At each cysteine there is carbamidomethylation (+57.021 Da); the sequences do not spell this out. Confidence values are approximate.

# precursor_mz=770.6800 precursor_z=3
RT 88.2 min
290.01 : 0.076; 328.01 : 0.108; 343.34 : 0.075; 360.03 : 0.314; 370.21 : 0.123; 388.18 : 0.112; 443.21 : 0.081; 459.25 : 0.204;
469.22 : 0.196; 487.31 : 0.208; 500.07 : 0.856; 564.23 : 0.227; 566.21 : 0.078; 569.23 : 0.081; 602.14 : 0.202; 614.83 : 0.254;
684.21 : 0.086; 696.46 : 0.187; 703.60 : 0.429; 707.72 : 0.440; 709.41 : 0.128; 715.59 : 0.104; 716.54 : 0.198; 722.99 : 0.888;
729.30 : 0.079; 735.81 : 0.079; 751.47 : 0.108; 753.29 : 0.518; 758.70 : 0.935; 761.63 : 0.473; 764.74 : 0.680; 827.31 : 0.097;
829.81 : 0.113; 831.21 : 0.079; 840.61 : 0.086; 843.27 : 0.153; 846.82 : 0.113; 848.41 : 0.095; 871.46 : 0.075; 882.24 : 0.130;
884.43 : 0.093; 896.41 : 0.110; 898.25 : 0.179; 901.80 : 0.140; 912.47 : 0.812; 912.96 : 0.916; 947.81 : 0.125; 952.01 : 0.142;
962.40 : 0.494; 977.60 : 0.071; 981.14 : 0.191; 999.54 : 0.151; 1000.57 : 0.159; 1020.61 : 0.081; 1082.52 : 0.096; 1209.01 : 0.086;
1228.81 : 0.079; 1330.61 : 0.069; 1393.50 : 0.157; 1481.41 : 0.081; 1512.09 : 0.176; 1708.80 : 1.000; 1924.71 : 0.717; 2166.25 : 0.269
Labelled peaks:
ion	m/z
y14	1708.80
y18^3	722.99
y15^2	912.47
p-18^3	764.74
y16^2	962.40
y12^2	707.72
y18	2166.25
y11^2	614.83
y10^2	564.23
b5	487.31
y4	459.25
b6	602.14
y6	716.54
b5-18	469.22
y9	999.54
b4-18	370.21
b4	388.18
b8	896.41
y7-18	827.31
b9 or b19^2	1082.52
y8-18	884.43
y5-18	569.23
y11	1228.81
Rank 1: GSGWVDYMWTKPGEEKPSQK
P(correct): 0.99
Modified residues: none
Elemental formula: C104H152N26O32S
Mass error: -26.2 ppm
Bond coverage: 10 of 19
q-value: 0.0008
Source protein: Double cache domain-containing protein (dnm_090360, A0A975BX67)
Protein positions: 115-134
Organism: Desulfonema magnum
Observed mass: 2309.018 Da

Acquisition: Source organism: Desulfonema magnum str. Montpellier. The study asks how the sulfate-reducing Desulfobacteraceae family achieves its broad substrate range, using proteogenomics of six representative species grown on many substrates. This dataset holds shotgun proteomes of Desulfonema magnum cells grown with different single organic substrates (aliphatic acids and aromatic compounds), one run per substrate here. Experimental condition: material: cells; medium: benzoate; extract: whole-cell lysate, in-solution tryptic digest (shotgun). Cleavage enzyme: trypsin. The experiment used Bruker Daltonics amaZon series as its mass spectrometer. Fragments were measured at unit resolution, so match them within 0.5 m/z.